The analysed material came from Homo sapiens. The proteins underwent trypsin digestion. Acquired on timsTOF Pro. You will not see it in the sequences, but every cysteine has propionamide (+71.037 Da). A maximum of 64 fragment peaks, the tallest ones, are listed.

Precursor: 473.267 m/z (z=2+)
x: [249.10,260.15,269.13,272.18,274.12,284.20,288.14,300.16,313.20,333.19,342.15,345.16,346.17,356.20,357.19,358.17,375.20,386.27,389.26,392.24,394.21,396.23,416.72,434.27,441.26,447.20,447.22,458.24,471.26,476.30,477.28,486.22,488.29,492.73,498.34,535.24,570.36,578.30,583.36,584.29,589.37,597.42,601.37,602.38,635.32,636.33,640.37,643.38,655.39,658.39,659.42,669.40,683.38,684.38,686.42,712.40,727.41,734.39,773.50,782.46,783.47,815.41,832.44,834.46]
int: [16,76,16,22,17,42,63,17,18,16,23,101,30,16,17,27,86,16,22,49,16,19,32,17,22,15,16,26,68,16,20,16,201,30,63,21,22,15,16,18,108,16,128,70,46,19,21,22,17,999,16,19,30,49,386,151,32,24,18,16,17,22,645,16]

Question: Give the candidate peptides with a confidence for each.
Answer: LCGLLAER [99%]

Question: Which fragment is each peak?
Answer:
| m/z | ion |
|---|---|
| 284.20 | GLL internal |
| 288.14 | b2 |
| 345.16 | b3 |
| 357.19 | y3-H2O |
| 358.17 | y3-NH3 |
| 375.20 | y3 |
| 416.72 | y7++ |
| 458.24 | b4 |
| 471.26 | y4-NH3 |
| 488.29 | y4 |
| 583.36 | y5-H2O |
| 601.37 | y5 |
| 640.37 | y6-H2O |
| 658.39 | y6 |
| 815.41 | y7-NH3 |
| 832.44 | y7 |

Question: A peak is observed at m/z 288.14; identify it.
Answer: m/z 288.14 corresponds to b2, i.e. the first 2 residues (LC), charge 1+.

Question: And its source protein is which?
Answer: Macrophage migration inhibitory factor (MIF, P14174), residues 80 to 87.

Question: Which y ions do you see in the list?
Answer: y3, y4, y5, y6 and y7.

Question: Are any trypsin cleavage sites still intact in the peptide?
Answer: No.